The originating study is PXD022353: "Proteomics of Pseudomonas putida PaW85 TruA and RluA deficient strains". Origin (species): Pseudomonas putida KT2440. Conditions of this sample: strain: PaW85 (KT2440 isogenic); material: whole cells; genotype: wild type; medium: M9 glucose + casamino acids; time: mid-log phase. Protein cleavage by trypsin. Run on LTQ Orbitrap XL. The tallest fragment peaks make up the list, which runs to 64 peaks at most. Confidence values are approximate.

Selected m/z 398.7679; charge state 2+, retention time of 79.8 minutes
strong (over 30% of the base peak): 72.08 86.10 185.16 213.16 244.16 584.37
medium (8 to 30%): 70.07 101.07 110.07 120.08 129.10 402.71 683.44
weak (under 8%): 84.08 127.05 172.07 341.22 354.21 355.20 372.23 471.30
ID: LVLVQPK (99%)
Calculated mass: 795.5218 Da; Share of listed intensity explained: 90%; Protein: tRNA (cytidine/uridine-2'-O-)-methyltransferase TrmJ (trmJ, Q88PL1); Protein positions: 33-39; Protein's organism: Pseudomonas putida
Annotation: immonium P at 70.07 | immonium V at 72.08 | immonium K-NH3 at 84.08 | immonium L/I at 86.10 | immonium Q at 101.07 | y1-H2O at 129.10 | a2 at 185.16 | b2 at 213.16 | y2 at 244.16 | int LVQ at 341.22 | y3-H2O at 354.21 | y3-NH3 at 355.20 | y3 at 372.23 | y4 at 471.30 | y5 at 584.37 | y6 at 683.44